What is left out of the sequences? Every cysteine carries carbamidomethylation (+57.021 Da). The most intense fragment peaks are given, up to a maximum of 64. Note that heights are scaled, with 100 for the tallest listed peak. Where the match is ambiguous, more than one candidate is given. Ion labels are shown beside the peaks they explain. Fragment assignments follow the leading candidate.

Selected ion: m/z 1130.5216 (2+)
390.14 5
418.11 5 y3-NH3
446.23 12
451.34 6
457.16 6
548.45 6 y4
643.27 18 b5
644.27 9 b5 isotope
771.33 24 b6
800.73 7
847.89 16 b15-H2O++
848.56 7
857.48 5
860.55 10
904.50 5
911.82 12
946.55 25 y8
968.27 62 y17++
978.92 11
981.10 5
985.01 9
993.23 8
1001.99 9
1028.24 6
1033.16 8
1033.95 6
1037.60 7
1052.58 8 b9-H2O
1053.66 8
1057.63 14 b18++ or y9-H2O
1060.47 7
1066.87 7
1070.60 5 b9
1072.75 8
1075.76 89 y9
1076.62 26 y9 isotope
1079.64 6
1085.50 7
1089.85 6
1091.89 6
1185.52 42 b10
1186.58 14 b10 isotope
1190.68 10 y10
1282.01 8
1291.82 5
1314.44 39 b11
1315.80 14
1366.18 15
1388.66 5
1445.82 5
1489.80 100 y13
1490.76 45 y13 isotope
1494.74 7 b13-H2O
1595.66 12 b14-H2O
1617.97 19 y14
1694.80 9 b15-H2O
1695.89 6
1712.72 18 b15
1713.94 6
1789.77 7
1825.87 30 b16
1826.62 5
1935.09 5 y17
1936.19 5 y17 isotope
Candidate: [Formyl]-CHPGYKPTTDEPTTVICQK
Confidence: 85%
Other possibilities: nothing close
Formula: C96H150N26O33S2; Mass error: -0.6 ppm; Intensity explained: 71%; Bond coverage: 8 of 18; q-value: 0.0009; Protein's organism: Homo sapiens; Neutral mass: 2259.029 Da; Residues whose order the peaks leave open: C1-H2, P3-Y5, P7-T9, P12-V15, C17-K19

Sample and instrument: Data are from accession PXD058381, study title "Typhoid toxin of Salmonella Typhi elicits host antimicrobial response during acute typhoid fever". Sample species: Homo sapiens. Protease used: trypsin. Spectra from LTQ Orbitrap Elite, fragmentation method CID. MS2 resolution: low (0.5 m/z tolerance).